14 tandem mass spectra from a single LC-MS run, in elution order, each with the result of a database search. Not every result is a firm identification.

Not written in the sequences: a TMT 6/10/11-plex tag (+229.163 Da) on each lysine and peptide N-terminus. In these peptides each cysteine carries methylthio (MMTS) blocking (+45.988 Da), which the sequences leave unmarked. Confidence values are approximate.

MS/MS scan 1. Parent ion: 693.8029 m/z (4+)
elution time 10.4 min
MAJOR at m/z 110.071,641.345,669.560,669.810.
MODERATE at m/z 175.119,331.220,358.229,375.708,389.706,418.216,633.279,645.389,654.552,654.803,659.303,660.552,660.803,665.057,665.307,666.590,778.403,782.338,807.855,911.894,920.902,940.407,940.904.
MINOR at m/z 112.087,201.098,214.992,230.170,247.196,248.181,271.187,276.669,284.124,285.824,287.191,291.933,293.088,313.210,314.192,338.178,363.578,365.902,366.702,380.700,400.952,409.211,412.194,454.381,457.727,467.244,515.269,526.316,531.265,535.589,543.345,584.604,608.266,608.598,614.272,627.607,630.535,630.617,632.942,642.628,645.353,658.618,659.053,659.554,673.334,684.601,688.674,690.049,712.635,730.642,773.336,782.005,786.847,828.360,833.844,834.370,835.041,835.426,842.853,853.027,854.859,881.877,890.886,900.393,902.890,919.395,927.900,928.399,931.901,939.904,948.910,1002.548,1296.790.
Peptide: GAPADHGPEGSGGERHSDTDS[Phospho]DRR [60%]; alternatively GAPADHGPEGS[Phospho]GGERHSDTDSDRR [10%]; alternatively GAPADHGPEGSGGERHS[Phospho]DTDSDRR [10%]; alternatively GAPADHGPEGSGGERHSDT[Phospho]DSDRR [10%]
The doubt is over which residue is modified.
Matched peaks, taking the likeliest candidate: b5+ = 641.345 | immonium H = 110.071 | b6++ = 389.706 | y1+ = 175.119 | b7++ = 418.216 | y2+ = 331.220 | b2+ = 358.229 | b6+ = 778.403 | y18-H3PO4++ = 948.910 | b4+ = 526.316 | y4-H3PO4+ = 515.269 | b6-H2O++ = 380.700 | b9++ = 531.265 | b7+ = 835.426 | tag ion = 230.170 | b7-H2O++ = 409.211 | y2-H2O+ = 313.210 | y2-NH3+ = 314.192 | immonium R-NH3 = 112.087 | b15+++ = 535.589 | int. PAD = 284.124 | b1+ = 287.191

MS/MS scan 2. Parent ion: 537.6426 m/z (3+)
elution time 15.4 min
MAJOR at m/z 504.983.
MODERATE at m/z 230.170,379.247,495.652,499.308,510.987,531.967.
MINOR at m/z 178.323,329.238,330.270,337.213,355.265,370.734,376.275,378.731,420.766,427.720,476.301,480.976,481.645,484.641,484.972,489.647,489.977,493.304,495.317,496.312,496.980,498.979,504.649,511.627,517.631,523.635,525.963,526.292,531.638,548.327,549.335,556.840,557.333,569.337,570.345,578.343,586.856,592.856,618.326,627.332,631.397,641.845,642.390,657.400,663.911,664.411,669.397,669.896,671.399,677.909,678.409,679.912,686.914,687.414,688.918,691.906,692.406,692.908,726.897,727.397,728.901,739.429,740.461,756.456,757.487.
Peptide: VTSRT[Phospho]PQRK [95%]
Modified residues: phosphorylation on T5 | Calculated mass: 1609.9071 Da
Matched peaks: precursor-H3PO4+++ = 504.983 | b3-H2O+ = 499.308 | y4++ = 379.247 | tag ion = 230.170 | precursor-NH3+++ = 531.967 | y1+ = 376.275 | b5-H3PO4+ = 756.456 | b5-H3PO4++ = 378.731 | b8-H3PO4++ = 569.337 | y4+ = 757.487 | precursor-H2O+++ = 531.638 | y4-NH3+ = 740.461 | b5++ = 427.720 | y5-H3PO4++ = 420.766 | y8-H3PO4++ = 592.856 | b1+ = 329.238 | b4++ = 337.213 | b8++ = 618.326 | y8++ = 641.845 | y4-NH3++ = 370.734

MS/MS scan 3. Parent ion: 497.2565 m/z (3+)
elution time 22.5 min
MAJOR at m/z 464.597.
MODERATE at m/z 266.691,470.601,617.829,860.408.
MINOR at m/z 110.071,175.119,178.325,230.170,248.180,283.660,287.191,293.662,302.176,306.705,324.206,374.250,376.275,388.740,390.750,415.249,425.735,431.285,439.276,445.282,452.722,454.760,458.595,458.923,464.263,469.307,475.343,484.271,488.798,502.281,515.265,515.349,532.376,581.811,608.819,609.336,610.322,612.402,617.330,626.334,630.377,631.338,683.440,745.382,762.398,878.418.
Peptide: GQS[Phospho]FNDKR [99%]
Modified residues: phosphorylation on S3 | Calculated mass: 1488.7492 Da
Matched peaks: precursor-H3PO4+++ = 464.597 | y2++ = 266.691 | b6-H3PO4+ = 860.408 | tag ion = 230.170 | y5++ = 454.760 | y1+ = 175.119 | b3-H3PO4+ = 484.271 | b2+ = 415.249 | b4-H3PO4+ = 631.338 | b7-H3PO4++ = 609.336 | y2+ = 532.376 | y2-NH3+ = 515.349 | b1+ = 287.191 | y3-NH3+ = 630.377 | y3++ = 324.206 | b5-H3PO4+ = 745.382

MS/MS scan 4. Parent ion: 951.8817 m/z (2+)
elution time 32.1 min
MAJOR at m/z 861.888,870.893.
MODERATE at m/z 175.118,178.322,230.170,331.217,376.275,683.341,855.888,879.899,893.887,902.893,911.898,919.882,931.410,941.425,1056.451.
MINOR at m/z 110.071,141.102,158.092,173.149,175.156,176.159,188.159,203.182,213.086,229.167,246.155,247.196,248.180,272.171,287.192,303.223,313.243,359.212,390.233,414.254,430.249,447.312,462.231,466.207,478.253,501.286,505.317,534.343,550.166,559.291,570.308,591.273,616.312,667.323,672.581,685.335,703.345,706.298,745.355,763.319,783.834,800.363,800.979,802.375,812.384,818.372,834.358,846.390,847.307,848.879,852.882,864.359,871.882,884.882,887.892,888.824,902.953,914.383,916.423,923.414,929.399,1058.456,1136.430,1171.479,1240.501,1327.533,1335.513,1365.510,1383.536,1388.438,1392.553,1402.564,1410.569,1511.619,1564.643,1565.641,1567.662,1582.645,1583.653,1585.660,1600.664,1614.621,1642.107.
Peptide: TM[Oxidation]SS[Phospho]DDEECSAK [75%]; alternatively TM[Oxidation]S[Phospho]SDDEECSAK [20%]
The doubt is over which residue is modified.
Matched peaks, taking the likeliest candidate: tag ion = 230.170 | precursor-H3PO4++ = 902.893 | y1+ = 376.275 | precursor-CH4SO++ = 919.882 | b1+ = 331.217 | y6+ = 941.425 | y4+ = 683.341 | y7+ = 1056.451 | y2+ = 447.312 | y5+ = 812.384 | a1+ = 303.223 | y8+ = 1171.479 | y10-H3PO4+ = 1327.533 | y9-H3PO4+ = 1240.501 | y3+ = 534.343 | b2-CH4SO+ = 414.254 | y6-H2O+ = 923.414 | b3-CH4SO+ = 501.286 | b6-H3PO4+ = 864.359 | b2+ = 478.253 | b5+ = 847.307

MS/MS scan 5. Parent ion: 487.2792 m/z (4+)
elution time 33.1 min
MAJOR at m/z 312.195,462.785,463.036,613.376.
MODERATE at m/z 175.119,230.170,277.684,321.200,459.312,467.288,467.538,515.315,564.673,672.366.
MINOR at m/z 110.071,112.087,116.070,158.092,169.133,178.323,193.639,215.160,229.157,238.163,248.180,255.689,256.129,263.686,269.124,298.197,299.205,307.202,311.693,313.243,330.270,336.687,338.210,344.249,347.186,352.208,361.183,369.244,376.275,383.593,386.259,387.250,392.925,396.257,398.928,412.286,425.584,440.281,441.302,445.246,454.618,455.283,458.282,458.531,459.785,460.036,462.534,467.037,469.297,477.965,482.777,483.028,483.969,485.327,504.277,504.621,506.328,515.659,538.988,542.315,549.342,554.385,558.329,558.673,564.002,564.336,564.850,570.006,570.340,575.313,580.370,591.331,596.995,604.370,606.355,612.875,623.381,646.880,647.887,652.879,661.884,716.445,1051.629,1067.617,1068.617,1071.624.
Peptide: RAPS[Phospho]PVKPASLER [99%]
Modified residues: phosphorylation on S4 | Calculated mass: 1945.0916 Da
Matched peaks: b4-H3PO4++ = 312.195 | precursor-H3PO4++++ = 462.785 | y9++ = 613.376 | precursor-H3PO4++++ iso1 = 463.036 | tag ion = 230.170 | y6+ = 672.366 | y1+ = 175.119 | y7++ = 515.315 | b3++ = 277.684 | b2-NH3+ = 440.281 | b4++ = 361.183 | y8++ = 564.850 | int. PVK = 554.385 | b2++ = 229.157 | precursor-H2O++++ = 482.777 | b1++ = 193.639 | y6++ = 336.687 | precursor-NH3++++ = 483.028 | y5+ = 575.313 | y4+ = 504.277 | b7+++ = 425.584 | b12+++ = 591.331 | y10-H3PO4++ = 647.887 | b4-H3PO4+ = 623.381 | y1-NH3+ = 158.092 | int. PAS = 256.129 | y9-H2O++ = 604.370 | b10-H3PO4++ = 716.445 | immonium R-NH3 = 112.087

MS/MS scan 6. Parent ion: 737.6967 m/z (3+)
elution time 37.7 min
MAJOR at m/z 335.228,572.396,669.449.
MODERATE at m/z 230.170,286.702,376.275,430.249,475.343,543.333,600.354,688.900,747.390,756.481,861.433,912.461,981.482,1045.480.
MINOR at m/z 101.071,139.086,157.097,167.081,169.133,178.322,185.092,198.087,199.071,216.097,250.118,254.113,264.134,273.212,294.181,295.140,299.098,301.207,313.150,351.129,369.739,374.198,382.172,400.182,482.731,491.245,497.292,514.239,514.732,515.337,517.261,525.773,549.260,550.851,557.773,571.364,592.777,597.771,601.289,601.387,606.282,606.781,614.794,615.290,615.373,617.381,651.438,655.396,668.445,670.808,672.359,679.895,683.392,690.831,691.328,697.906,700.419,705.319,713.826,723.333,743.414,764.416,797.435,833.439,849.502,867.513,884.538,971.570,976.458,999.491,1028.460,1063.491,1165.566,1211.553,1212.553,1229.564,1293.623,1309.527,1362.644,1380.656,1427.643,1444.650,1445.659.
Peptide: AELGM[Oxidation]NDS[Phospho]PSQSPPVK [90%]; alternatively AELGM[Oxidation]NDSPS[Phospho]QSPPVK [5%]
The doubt is over which residue is modified.
Modified residues: oxidation on M5 and phosphorylation on S8 | Calculated mass: 2210.0696 Da
Matched peaks, taking the likeliest candidate: y4+ = 669.449 | y3+ = 572.396 | y4++ = 335.228 | y1+ = 376.275 | y5+ = 756.481 | y3++ = 286.702 | b8-H3PO4+ = 1045.480 | b4+ = 600.354 | b3+ = 543.333 | b2+ = 430.249 | b5+ = 747.390 | y2+ = 475.343 | tag ion = 230.170 | b6+ = 861.433 | b7-CH4SO+ = 912.461 | b7+ = 976.458 | b6-CH4SO+ = 797.435 | int. PS-CO = 157.097 | b5-CH4SO+ = 683.392 | int. PS = 185.092 | int. PS-H2O = 167.081 | b1+ = 301.207 | a3+ = 515.337 | int. PSQ = 313.150 | y6-NH3+ = 867.513 | int. SQ = 216.097 | y6+ = 884.538 | int. SQ-H2O = 198.087 | int. PSQ-H2O = 295.140 | b12-H3PO4+ iso1 = 1445.659 | y5-H2O++ = 369.739 | y7+ = 971.570 | b12-H3PO4+ = 1444.650 | immonium Q = 101.071 | b10-H3PO4+ = 1229.564 | int. PPV = 294.181 | int. PSQS = 400.182 | a6+ = 833.439 | a1+ = 273.212 | y4-H2O+ = 651.438 | b10-H2O+ = 1309.527

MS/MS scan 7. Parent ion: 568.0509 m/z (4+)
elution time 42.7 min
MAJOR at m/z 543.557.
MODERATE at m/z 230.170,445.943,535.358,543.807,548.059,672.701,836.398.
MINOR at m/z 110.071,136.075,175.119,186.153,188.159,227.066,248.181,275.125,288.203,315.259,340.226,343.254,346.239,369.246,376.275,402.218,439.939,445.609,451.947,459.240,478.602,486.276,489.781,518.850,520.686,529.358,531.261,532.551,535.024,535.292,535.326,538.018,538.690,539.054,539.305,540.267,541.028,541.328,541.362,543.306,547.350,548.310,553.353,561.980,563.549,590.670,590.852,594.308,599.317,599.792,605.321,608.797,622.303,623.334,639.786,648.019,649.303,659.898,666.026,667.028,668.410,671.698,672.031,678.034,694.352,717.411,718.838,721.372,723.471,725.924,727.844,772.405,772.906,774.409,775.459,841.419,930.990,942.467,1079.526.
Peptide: GDGYVDTES[Phospho]KFRK [70%]; alternatively GDGYVDT[Phospho]ESKFRK [25%]
The doubt is over which residue is modified.
Matched peaks, taking the likeliest candidate: precursor-H3PO4++++ = 543.557 | precursor-H3PO4++++ iso1 = 543.807 | tag ion = 230.170 | b6+ = 836.398 | b4+ = 622.303 | y1+ = 376.275 | y8-H3PO4++ = 725.924 | b3+ = 459.240 | y4+++ = 346.239 | precursor-H2O++++ = 563.549 | a4+ = 594.308 | b2+ = 402.218 | immonium Y = 136.075 | y7-H3PO4++ = 668.410 | y7+++ = 478.602 | b5+ = 721.372 | y9-H3PO4++ = 775.459 | y4++ = 518.850 | y3++ = 340.226 | y11+++ = 623.334

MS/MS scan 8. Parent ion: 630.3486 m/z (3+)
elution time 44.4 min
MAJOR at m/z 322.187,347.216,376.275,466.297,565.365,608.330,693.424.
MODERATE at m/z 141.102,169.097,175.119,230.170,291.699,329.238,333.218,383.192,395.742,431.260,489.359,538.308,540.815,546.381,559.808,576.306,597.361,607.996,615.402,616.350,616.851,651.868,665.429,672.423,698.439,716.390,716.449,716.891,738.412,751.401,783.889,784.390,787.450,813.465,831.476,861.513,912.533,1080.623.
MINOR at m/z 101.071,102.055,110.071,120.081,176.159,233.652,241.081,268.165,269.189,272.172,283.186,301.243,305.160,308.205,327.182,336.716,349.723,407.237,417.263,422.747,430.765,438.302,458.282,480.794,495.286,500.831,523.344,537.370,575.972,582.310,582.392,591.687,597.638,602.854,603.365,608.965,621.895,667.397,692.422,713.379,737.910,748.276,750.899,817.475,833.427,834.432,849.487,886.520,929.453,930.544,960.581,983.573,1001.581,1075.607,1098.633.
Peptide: VHVQPAVDTS[Phospho]GIK [99%]
Modified residues: phosphorylation on S10 | Calculated mass: 1888.0225 Da
Matched peaks: b4++ = 347.216 | b4+ = 693.424 | y1+ = 376.275 | b2+ = 466.297 | b3+ = 565.365 | b6++ = 431.260 | tag ion = 230.170 | y3+ = 546.381 | y4-H3PO4+ = 615.402 | b5++ = 395.742 | y6-H3PO4+ = 831.476 | y5-H3PO4+ = 716.449 | int. PA = 169.097 | int. PAVD = 383.192 | b1+ = 329.238 | y2+ = 489.359 | b6+ = 861.513 | a4+ = 665.429 | int. PA-CO = 141.102 | b8++ = 538.308 | a3+ = 537.370 | y7-H3PO4+ = 930.544 | y9-H3PO4+ = 1098.633 | immonium Q = 101.071 | y6+ = 929.453 | int. PAV = 268.165 | b2++ = 233.652 | b7+ = 960.581 | a1+ = 301.243 | b8+ = 1075.607 | y4+ = 713.379 | y4-H3PO4++ = 308.205 | a2+ = 438.302 | b7++ = 480.794 | b3++ = 283.186 | b6-NH3++ = 422.747 | y8-H3PO4+ = 1001.581 | immonium H = 110.071

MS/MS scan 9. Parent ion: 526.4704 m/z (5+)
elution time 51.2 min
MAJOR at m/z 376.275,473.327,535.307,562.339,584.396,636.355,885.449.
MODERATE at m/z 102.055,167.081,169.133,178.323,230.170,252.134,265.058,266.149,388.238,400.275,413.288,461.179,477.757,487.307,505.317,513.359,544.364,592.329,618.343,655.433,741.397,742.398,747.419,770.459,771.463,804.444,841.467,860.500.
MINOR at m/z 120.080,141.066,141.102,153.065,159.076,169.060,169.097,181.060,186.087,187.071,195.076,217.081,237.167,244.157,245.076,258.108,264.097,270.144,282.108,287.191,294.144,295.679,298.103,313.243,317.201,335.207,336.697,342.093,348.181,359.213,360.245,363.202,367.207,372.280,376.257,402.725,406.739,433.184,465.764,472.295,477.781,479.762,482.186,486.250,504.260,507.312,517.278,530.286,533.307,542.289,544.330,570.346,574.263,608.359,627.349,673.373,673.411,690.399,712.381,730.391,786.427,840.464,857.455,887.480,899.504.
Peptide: SAFTPAT[Phospho]ATGSSPSPVLGQGEK [80%]; alternatively SAFTPATATGSS[Phospho]PSPVLGQGEK [5%]; alternatively SAFTPATAT[Phospho]GSSPSPVLGQGEK [5%]; alternatively SAFTPATATGSSPS[Phospho]PVLGQGEK [5%]
The doubt is over which residue is modified.
Matched peaks, taking the likeliest candidate: y1+ = 376.275 | b4+ = 636.355 | y3+ = 562.339 | b3+ = 535.307 | tag ion = 230.170 | b2+ = 388.238 | y2+ = 505.317 | immonium E = 102.055 | y5+ = 747.419 | b4-H2O+ = 618.343 | y2-H2O+ = 487.307 | int. TPA-H2O = 252.134 | b6+ = 804.444 | y6+ = 860.500 | immonium F = 120.080 | y3-H2O+ = 544.330 | a3+ = 507.312 | y4-H2O++ = 336.697 | y2-H2O++ = 244.157 | a4+ = 608.359 | y5-NH3+ = 730.391 | y4-NH3+ = 673.373 | int. TPA = 270.144 | y4+ = 690.399 | b6-H2O+ = 786.427 | b1+ = 317.201 | a2+ = 360.245 | b7-H3PO4+ = 887.480

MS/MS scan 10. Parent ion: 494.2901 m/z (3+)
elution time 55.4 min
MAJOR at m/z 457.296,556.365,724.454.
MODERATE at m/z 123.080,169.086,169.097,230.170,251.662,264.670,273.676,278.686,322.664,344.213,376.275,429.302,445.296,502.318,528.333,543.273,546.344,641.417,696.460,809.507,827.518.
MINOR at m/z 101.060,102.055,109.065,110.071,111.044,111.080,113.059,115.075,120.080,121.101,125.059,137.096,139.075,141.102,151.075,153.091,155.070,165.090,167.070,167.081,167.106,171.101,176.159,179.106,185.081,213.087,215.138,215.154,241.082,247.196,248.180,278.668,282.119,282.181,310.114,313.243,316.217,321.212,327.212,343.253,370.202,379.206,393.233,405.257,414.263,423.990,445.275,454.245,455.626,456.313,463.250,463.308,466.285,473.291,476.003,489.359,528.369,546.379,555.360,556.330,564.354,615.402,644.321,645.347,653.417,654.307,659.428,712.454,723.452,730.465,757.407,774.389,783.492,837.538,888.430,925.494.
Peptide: NIVPALTS[Phospho]K [99%]
Modified residues: phosphorylation on S8 | Calculated mass: 1479.8468 Da
Matched peaks: b3+ = 556.365 | b2+ = 457.296 | b5+ = 724.454 | y3-H3PO4+ = 546.344 | y2-H3PO4+ = 445.296 | y1+ = 376.275 | tag ion = 230.170 | b1+ = 344.213 | a2+ = 429.302 | int. PA = 169.097 | y2+ = 543.273 | y3++ = 322.664 | y3-H3PO4++ = 273.676 | a5+ = 696.460 | y6-H3PO4+ = 827.518 | b6+ = 837.538 | a3+ = 528.369 | int. PA-CO = 141.102 | y4-H3PO4+ = 659.428 | int. PAL = 282.181 | b4+ = 653.417 | y6++ = 463.250 | y3+ = 644.321 | y6-H2O++ = 454.245 | y4++ = 379.206 | y4-H2O++ = 370.202 | y6-H3PO4++ = 414.263 | y4+ = 757.407 | y5-H3PO4+ = 730.465 | a1+ = 316.217 | y6+ = 925.494 | int. LT = 215.138

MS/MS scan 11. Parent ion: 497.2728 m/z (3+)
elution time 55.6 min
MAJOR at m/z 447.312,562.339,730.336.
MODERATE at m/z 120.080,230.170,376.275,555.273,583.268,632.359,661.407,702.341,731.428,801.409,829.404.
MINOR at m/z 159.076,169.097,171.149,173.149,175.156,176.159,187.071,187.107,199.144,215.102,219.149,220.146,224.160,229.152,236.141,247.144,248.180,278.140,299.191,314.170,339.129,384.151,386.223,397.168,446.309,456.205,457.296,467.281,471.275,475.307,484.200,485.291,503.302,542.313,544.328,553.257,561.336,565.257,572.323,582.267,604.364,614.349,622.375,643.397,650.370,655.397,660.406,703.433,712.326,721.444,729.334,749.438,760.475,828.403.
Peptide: S[Phospho]SVFVVDAK [98%]
Modified residues: phosphorylation on S1 | Calculated mass: 1488.7995 Da
Matched peaks: y3+ = 562.339 | b4+ = 730.336 | y2+ = 447.312 | b3+ = 583.268 | y1+ = 376.275 | b5+ = 829.404 | y4+ = 661.407 | immonium F = 120.080 | b4-H3PO4+ = 632.359 | a4+ = 702.341 | tag ion = 230.170 | a5+ = 801.409 | a3+ = 555.273 | b5-H3PO4+ = 731.428 | b3-H3PO4+ = 485.291 | b1+ = 397.168 | int. VF-CO = 219.149 | b3-H2O+ = 565.257 | b2-H3PO4+ = 386.223 | int. VD = 215.102 | y3-H2O+ = 544.328 | int. VV-CO = 171.149 | y5+ = 760.475 | int. DA-CO = 159.076 | int. SV = 187.107 | b2+ = 484.200 | y4-H2O+ = 643.397 | int. VV = 199.144 | int. VF = 247.144 | int. SV-H2O = 169.097 | int. VVD = 314.170 | a2+ = 456.205 | int. DA = 187.071 | b4-H2O+ = 712.326 | y2++ = 224.160

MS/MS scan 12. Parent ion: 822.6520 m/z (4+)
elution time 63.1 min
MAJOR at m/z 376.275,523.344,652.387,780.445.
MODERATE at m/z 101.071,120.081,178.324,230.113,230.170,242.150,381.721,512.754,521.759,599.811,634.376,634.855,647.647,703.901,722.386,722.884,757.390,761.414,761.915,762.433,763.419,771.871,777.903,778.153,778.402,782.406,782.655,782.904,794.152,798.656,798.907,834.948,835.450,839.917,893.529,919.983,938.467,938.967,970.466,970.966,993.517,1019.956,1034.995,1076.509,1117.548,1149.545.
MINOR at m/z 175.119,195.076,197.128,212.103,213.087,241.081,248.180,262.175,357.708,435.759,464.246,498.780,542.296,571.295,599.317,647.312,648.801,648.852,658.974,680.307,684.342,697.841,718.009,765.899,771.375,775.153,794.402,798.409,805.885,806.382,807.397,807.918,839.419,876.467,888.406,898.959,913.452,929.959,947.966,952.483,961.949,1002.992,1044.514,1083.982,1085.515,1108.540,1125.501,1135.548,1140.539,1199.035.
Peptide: RRAGAEGS[Phospho]SNVFSM[Oxidation]FDQTQIQEFK [85%]; alternatively RRAGAEGSS[Phospho]NVFSM[Oxidation]FDQTQIQEFK [10%]
The doubt is over which residue is modified.
Modified residues: phosphorylation on S8 and oxidation on M14 | Calculated mass: 3286.5848 Da
Matched peaks, taking the likeliest candidate: y2+ = 523.344 | y4+ = 780.445 | y3+ = 652.387 | y1+ = 376.275 | immonium F = 120.081 | tag ion = 230.170 | y5+ = 893.529 | y4-NH3+ = 763.419 | y13-H2O++ iso1 = 938.967 | b16-H3PO4++ iso1 = 970.966 | y13-H2O++ = 938.467 | b12-H3PO4++ iso1 = 722.884 | int. QT = 230.113 | y4-H2O++ = 381.721 | immonium Q = 101.071 | b14-H3PO4++ iso1 = 839.917 | b16-H3PO4++ = 970.466 | y3-H2O+ = 634.376 | int. QI = 242.150 | b12++ iso1 = 771.871 | b12-H3PO4++ = 722.386 | y4-H2O+ = 762.433 | b12++ = 771.375 | b13-H3PO4++ = 765.899 | b9-H3PO4++ = 542.296 | b11++ = 697.841 | b13-NH3++ = 806.382 | b14-H3PO4++ = 839.419 | int. QT-H2O = 212.103 | y2++ = 262.175 | b18-NH3++ = 1125.501 | b10-H3PO4++ = 599.317 | b15++ = 961.949 | b6++ = 435.759 | b11-H3PO4++ = 648.852 | b14++ = 888.406 | b13-H2O++ = 805.885 | b8-H3PO4++ = 498.780

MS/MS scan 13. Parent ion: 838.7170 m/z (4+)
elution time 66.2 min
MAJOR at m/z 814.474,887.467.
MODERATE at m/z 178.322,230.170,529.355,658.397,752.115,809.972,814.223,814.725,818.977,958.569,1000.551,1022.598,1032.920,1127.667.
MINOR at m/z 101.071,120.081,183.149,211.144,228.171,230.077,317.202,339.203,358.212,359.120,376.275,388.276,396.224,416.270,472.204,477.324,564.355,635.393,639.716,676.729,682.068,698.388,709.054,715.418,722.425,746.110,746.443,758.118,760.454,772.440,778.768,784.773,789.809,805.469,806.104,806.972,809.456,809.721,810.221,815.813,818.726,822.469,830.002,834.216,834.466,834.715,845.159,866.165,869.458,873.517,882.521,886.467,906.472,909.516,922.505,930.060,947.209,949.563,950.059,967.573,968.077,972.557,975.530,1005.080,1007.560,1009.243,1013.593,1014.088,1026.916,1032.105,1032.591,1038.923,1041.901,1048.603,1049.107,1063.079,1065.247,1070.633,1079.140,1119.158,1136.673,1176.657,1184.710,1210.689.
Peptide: SVLEGGDIPLQGLSGLKRPS[Phospho]SSASTK [90%]; alternatively SVLEGGDIPLQGLSGLKRPSS[Phospho]SASTK [5%]
The doubt is over which residue is modified.
Modified residues: phosphorylation on S20 | Calculated mass: 3350.8419 Da
Matched peaks, taking the likeliest candidate: precursor-H3PO4++++ iso1 = 814.474 | b7+ = 887.467 | precursor-H3PO4++++ iso2 = 814.725 | b8+ = 1000.551 | precursor-H3PO4++++ = 814.223 | y18-H3PO4++ = 1127.667 | y15-H3PO4++ = 958.569 | tag ion = 230.170 | b4+ = 658.397 | y16-H3PO4++ = 1022.598 | b3+ = 529.355 | y13-H3PO4++ = 873.517 | y18+++ = 784.773 | b2+ = 416.270 | precursor-NH3++++ = 834.466 | y6+ = 809.456 | y8-H3PO4+ = 975.530 | int. IP-CO = 183.149 | y1+ = 376.275 | b18+++ = 760.454 | int. PLQ = 339.203 | y17-H3PO4++ = 1079.140 | b1+ = 317.202 | precursor-NH3++++ iso1 = 834.715 | int. IP = 211.144 | y4+ = 635.393 | y15++ = 1007.560 | y3+ = 564.355 | y18++ = 1176.657 | a8+ = 972.557 | int. GGD = 230.077 | y12-H3PO4++ = 830.002 | b10+ = 1210.689 | y13++ = 922.505 | b6+ = 772.440 | precursor-H2O++++ = 834.216 | a2+ = 388.276 | b5+ = 715.418 | y16-NH3++ = 1063.079 | y14-H3PO4++ = 930.060 | int. EGGD = 359.120 | y2+ = 477.324 | y5+ = 722.425 | b7-H2O+ = 869.458 | y19+++ = 822.469 | immonium Q = 101.071 | y6-H2O++ = 396.224

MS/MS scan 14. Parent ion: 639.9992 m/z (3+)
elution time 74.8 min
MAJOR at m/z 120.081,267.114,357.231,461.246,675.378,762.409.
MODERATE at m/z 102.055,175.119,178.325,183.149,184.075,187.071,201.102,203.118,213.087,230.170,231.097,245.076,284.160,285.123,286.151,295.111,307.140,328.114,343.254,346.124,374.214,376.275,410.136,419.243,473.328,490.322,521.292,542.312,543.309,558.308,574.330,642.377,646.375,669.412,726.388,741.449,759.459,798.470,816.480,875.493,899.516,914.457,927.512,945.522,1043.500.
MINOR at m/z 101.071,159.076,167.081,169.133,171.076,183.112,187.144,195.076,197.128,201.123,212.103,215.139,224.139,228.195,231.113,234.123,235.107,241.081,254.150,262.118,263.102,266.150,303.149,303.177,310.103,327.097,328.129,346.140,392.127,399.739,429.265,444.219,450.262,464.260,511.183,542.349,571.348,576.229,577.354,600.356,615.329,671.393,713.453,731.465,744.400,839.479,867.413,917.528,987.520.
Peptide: LFSS[Phospho]LGELSTISAQR [95%]
Modified residues: phosphorylation on S4 | Calculated mass: 1916.9811 Da
Matched peaks: y7+ = 762.409 | y4+ = 461.246 | y6+ = 675.378 | immonium F = 120.081 | y5+ = 574.330 | b7-H3PO4+ = 945.522 | tag ion = 230.170 | b7+ = 1043.500 | b2+ = 490.322 | b4-H3PO4+ = 646.375 | immonium E = 102.055 | y8+ = 875.493 | y1+ = 175.119 | b1+ = 343.254 | b5-H3PO4+ = 759.459 | b6-H3PO4+ = 816.480 | y3+ = 374.214 | y2-NH3+ = 286.151 | b6+ = 914.457 | y2+ = 303.177 | immonium Q = 101.071 | y7-H2O+ = 744.400 | b3+ = 577.354 | y4-NH3+ = 444.219

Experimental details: The sample was taken from Mus musculus. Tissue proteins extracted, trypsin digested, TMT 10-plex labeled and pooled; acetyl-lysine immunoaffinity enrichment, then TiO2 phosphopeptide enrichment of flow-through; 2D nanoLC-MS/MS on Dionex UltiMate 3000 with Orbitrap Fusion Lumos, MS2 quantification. Recorded for this sample: strain: C57BL/6J; material: quadriceps muscle; extract: TiO2 phosphopeptide enrichment (acetyl-lysine flow-through); sex: female; mixed groups: young, aged, aged + Corylin, pooled reference. Protein cleavage by trypsin. Instrument used: Orbitrap Fusion Lumos.